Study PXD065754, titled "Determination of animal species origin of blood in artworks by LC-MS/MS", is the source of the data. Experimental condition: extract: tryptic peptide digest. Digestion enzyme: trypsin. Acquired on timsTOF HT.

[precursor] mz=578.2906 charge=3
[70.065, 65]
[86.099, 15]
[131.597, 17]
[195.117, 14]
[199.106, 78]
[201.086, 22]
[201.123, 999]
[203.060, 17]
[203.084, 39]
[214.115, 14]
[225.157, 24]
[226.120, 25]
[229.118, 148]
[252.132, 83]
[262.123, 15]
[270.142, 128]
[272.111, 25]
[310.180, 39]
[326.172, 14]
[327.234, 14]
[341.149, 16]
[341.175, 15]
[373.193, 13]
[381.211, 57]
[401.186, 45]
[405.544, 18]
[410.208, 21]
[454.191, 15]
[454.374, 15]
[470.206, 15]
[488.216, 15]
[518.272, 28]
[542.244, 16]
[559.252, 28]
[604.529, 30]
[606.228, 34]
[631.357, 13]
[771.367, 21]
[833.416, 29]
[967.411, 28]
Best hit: DLPTAMSALSDLHAYK (90%)
PTMs: none
Chemical formula: C76H121N19O25S
Calculated mass: 1731.8502 Da
Share of listed intensity explained: 71%
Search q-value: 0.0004
Precursor neutral mass: 1731.850 Da
Residues the ladder does not order: D1-L2, T4-L9, S10-D11, Y15-K16
Fragment matches: [(70.065, "imm(P)"), (86.099, "imm(L/I)"), (199.106, "PT internal"), (201.123, "a2"), (203.084, "AM internal"), (229.118, "b2"), (310.180, "y2"), (326.172, "b3"), (381.211, "y3"), (401.186, "PTAM internal"), (488.216, "PTAMS internal"), (518.272, "y4"), (559.252, "PTAMSA internal"), (631.357, "y5"), (833.416, "y7")]